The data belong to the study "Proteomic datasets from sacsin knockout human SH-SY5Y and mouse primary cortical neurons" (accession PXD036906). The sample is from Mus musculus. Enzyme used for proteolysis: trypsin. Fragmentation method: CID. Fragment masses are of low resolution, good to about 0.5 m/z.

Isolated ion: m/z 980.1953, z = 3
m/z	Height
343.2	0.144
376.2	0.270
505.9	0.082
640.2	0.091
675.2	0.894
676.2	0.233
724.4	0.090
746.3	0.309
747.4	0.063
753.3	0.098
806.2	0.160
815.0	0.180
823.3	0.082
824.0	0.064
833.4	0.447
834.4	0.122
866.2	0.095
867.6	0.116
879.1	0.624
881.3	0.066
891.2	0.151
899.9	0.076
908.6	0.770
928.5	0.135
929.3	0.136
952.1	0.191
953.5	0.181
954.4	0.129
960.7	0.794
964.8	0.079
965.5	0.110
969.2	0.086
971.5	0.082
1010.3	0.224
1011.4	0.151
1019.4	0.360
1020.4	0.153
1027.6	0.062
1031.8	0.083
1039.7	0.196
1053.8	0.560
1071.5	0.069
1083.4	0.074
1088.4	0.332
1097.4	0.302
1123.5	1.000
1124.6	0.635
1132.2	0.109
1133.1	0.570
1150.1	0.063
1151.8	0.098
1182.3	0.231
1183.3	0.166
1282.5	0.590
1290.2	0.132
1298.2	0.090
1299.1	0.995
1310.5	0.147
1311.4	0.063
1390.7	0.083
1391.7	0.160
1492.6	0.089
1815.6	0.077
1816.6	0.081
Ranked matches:
- [+229.1629]-LPAELQELPGLTHQYWSAPSDK[+229.1629] (0.99)
Theoretical neutral mass: 2937.5642 Da
Explained intensity: 78%
Bonds covered: 15 of 21
Source protein: DNA repair nuclease/redox regulator APEX1 (Apex1, P28352)
Position in protein: 103-124
Neutral mass: 2937.564 Da
Peak labels:
* 343.2 = b1
* 376.2 = y1
* 505.9 = b7²⁺
* 640.2 = b4
* 675.2 = y4
* 676.2 = y4+i
* 724.4 = y10²⁺
* 746.3 = y5
* 747.4 = y5+i
* 753.3 = b5
* 815.0 = b13²⁺
* 833.4 = y6
* 834.4 = y6+i
* 866.2 = y21³⁺
* 879.1 = b14²⁺
* 881.3 = b6
* 908.6 = y14²⁺
* 960.7 = b15²⁺
* 965.5 = y15²⁺
* 1010.3 = b7
* 1011.4 = b7+i
* 1019.4 = y7
* 1020.4 = y7+i
* 1053.8 = b16²⁺
* 1088.4 = b17-H2O²⁺ or b17-NH3²⁺
* 1097.4 = b17²⁺
* 1123.5 = b8
* 1124.6 = b8+i
* 1133.1 = b18²⁺
* 1150.1 = y18²⁺
* 1282.5 = b21²⁺
* 1299.1 = y21²⁺
* 1310.5 = y9
* 1311.4 = y9+i
* 1390.7 = b11